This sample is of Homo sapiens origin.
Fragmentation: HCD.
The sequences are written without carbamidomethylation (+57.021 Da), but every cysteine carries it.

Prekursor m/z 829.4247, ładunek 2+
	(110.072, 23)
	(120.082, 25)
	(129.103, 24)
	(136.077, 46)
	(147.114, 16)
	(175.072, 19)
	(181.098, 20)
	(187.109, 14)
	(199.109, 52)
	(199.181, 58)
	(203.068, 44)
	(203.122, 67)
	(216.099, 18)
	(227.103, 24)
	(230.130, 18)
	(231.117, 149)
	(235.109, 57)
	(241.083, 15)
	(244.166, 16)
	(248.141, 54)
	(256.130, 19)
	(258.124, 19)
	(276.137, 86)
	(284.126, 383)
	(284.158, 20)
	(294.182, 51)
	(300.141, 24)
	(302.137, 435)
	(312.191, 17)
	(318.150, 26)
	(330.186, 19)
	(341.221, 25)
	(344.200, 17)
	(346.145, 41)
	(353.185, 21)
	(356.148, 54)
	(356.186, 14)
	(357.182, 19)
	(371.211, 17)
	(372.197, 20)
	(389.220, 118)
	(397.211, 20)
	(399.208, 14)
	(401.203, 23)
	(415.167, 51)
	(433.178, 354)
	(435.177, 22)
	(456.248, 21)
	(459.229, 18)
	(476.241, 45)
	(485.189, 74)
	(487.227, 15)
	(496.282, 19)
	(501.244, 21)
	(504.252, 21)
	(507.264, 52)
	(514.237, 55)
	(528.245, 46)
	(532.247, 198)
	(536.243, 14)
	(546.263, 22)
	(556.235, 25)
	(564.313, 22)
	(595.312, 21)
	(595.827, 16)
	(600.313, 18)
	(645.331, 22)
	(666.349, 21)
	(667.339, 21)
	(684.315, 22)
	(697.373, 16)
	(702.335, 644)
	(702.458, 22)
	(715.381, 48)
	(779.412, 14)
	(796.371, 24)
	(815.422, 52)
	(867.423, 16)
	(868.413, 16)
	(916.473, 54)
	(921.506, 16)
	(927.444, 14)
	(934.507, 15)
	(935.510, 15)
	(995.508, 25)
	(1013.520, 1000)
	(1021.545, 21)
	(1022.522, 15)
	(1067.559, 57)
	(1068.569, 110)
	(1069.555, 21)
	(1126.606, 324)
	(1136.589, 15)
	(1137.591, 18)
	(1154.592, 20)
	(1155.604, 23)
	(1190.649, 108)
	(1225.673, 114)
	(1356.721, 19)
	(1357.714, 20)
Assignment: DSVMVLPTIPEEEAK (prob. 99%)
Modifications: none
Formula: C72H120N16O26S
Calculated mass: 1656.8280 Da
Precursor error: +4.1 ppm
Share of listed intensity explained: 72%
Cleavages seen: 10 of 14
Source protein: Peroxiredoxin-6 (PRDX6, P30041)
Location: 185-199
Organism: Homo sapiens
Precursor neutral mass: 1656.835 Da
Order not fixed by the main ion series: D1-S2, P10-E11, E12-A14
Fragment matches: 147.114 (y1+), 476.241 (y4+), 702.335 (y6+), 815.422 (y7+), 916.473 (y8+), 1013.520 (y9+), 507.264 (y9++), 1126.606 (y10+), 1225.673 (y11+), 1356.721 (y12+), 203.068 (b2+), 302.137 (b3+), 433.178 (b4+), 532.247 (b5+), 645.331 (b6+), 129.103 (y1-H2O+), 399.208 (y7-H2O++), 995.508 (y9-H2O+), 284.126 (b3-H2O+), 415.167 (b4-H2O+), 514.237 (b5-H2O+), 175.072 (a2+), 504.252 (a5+), 181.098 (internal-PT-H2O), 187.109 (internal-SV), 199.109 (internal-PT), 203.122 (internal-VM-CO), 227.103 (internal-PE), 231.117 (internal-VM), 294.182 (internal-LPT-H2O), 300.141 (internal-SVM-H2O), 312.191 (internal-LPT), 318.150 (internal-SVM), 330.186 (internal-VMV), 344.200 (internal-MVL), 356.148 (internal-PEE), 485.189 (internal-PEEE), 1357.714 (y12+ 13C)